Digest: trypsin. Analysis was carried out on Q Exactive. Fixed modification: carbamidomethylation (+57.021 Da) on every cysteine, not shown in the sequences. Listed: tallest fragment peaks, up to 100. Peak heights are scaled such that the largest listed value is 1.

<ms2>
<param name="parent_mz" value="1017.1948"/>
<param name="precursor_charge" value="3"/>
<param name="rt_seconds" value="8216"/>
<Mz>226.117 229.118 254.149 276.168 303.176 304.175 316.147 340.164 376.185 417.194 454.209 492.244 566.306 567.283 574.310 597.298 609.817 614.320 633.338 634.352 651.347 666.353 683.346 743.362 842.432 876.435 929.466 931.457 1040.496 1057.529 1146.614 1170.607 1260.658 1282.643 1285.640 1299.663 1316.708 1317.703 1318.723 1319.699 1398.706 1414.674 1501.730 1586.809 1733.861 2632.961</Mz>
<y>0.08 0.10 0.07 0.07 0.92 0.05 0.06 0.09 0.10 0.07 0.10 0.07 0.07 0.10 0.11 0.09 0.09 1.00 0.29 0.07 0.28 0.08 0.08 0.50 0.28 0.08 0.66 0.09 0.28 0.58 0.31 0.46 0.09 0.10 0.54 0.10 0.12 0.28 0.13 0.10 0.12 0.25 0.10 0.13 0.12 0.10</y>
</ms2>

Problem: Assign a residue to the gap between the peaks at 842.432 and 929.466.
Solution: With a residue mass of 87.032, serine (S) matches the gap of 87.034.

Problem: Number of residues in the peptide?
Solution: A total of 26 residues.

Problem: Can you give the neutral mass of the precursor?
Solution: Take the m/z, subtract 1.00728, multiply what remains by 3, and you get 3048.563 Da.

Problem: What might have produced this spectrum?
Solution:
1. EVFKFPQNNLVFTSIDIQSVEPVDQR	0.99

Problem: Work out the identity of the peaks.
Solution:
mz,ion
303.176,y2
614.320,y5
743.362,y6
842.432,y7
929.466,y8
1057.529,y9
1170.607,y10
1285.640,y11
1398.706,y12
1586.809,y14
1733.861,y15
229.118,b2
376.185,b3
651.347,b5
1316.708,b11
597.298,y5-17
1040.496,y9-17
633.338,b5-18
1299.663,b11-17
226.117,int(PQ)
276.168,int(FK)
316.147,int(SID)
417.194,int(TSID)
567.283,int(PQNNL)
666.353,int(PQNNLV)

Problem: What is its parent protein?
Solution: Major vault protein (MEDL_1285, A0A8S3PSE1), residues 615 to 640.